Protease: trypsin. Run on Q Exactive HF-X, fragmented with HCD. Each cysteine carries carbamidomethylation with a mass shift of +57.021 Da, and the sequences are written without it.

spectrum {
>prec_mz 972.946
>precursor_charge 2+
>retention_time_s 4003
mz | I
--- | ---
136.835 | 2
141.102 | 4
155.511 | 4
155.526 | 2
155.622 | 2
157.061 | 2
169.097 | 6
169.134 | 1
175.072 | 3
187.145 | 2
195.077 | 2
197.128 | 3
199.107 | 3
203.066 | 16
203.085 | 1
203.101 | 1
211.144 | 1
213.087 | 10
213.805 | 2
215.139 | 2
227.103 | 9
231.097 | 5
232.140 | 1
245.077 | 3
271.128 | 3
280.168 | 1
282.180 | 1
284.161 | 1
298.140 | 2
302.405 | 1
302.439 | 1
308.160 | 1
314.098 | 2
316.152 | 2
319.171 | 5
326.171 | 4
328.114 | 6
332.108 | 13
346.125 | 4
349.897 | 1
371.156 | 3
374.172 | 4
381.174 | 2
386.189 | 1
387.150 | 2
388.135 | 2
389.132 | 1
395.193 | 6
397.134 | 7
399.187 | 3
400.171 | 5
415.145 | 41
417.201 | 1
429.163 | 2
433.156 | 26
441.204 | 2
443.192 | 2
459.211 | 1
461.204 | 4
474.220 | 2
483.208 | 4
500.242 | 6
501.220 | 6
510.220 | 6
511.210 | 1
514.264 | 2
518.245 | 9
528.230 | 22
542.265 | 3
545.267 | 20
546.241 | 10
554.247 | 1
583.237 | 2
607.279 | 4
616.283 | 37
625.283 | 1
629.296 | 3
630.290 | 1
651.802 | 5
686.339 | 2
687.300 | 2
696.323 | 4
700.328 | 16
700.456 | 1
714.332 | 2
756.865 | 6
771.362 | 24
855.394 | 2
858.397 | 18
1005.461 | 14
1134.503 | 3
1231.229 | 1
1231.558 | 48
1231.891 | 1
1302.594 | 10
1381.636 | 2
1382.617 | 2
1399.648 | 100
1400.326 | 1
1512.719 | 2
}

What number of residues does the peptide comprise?
It has 18 residues.

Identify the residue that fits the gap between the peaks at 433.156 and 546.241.
The distance between the peaks is 113.085, which fits the residue mass of leucine or isoleucine (L/I), 113.084.

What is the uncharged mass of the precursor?
The expression (m/z − 1.00728) × 2 evaluates to 1943.877 Da.

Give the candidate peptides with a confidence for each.
SDETLPAPEFSPEPESGR
Assignment confidence: 0.99
Also possible: none

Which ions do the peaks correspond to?
mz,ion
141.102,internal-PA-CO
169.097,internal-PA
175.072,a2
187.145,internal-TL-CO
197.128,internal-TL-H2O
199.107,internal-PE-CO
203.066,b2
203.101,internal-ET-CO
211.144,internal-LP
213.087,internal-ET-H2O
215.139,internal-TL
227.103,internal-PE
231.097,internal-ET
232.140,y2
245.077,internal-DE
282.180,internal-LPA
298.140,internal-APE
314.098,b3-H2O
319.171,y3
328.114,internal-DET-H2O
332.108,b3
346.125,internal-DET
371.156,internal-PESG
374.172,internal-PEF
395.193,internal-PAPE
415.145,b4-H2O
433.156,b4
459.211,internal-DETL
461.204,internal-PEFS
518.245,a5
528.230,b5-H2O
545.267,y5
546.241,b5
607.279,y11-H2O 2+
616.283,y11 2+
625.283,b6-H2O
629.296,internal-PAPEFS
651.802,y12 2+
686.339,a7
687.300,internal-PEFSPE
696.323,b7-H2O
700.328,y13 2+
714.332,b7
756.865,y14 2+
771.362,y7
858.397,y8
1005.461,y9
1134.503,y10
1231.558,y11
1302.594,y12
1381.636,y13-H2O
1382.617,b13-H2O
1399.648,y13
1512.719,y14

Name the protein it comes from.
Alpha-1B-glycoprotein (A1BG, P04217), residues 302 to 319.

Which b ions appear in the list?
b2, b3, b4, b5 and b7.

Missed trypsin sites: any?
None present.

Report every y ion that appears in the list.
y2, y3, y5, y7, y8, y9, y10, y11, y12, y13 and y14.